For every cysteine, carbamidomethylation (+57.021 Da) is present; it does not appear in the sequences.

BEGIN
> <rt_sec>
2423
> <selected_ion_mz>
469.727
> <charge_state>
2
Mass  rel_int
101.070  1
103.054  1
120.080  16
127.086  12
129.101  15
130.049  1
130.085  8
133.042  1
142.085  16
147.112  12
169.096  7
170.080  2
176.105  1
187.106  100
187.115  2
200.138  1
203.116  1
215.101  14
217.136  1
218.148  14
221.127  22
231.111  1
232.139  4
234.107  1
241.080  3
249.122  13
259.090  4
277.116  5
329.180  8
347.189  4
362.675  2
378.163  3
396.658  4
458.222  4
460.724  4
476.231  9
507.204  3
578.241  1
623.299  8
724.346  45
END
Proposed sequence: DVTFEEAK
Match confidence: very high, 99%
Elemental formula: C41H63N9O16
Backbone bonds with an ion: 6 of 7
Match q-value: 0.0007
Source protein: Ras-related protein Rab-14 (bma-rab-14, A0A0H5S331)
Location: 134-141
Organism: Brugia malayi
What each peak is:
187.106	a2
724.346	y6
221.127	internal TF-28
120.080	immonium F
129.101	y1-18
218.148	y2
215.101	b2
249.122	internal TF
147.112	y1
476.231	y4
329.180	y3-18
130.085	y1-17
623.299	y5
277.116	internal FE
458.222	y4-18
347.189	y3
259.090	internal EE
378.163	internal TFE
241.080	internal EE-18
507.204	internal TFEE
362.675	y6(2+)
231.111	internal TF-18
200.138	y2-18

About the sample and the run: Origin (species): Brugia malayi. Conditions of this sample: material: whole worms; time: adult female; treatment: PNGase F deglycosylation in 18O water; extract: total tryptic peptides (no enrichment). The sample was digested using trypsin. Setup: Q Exactive, HCD.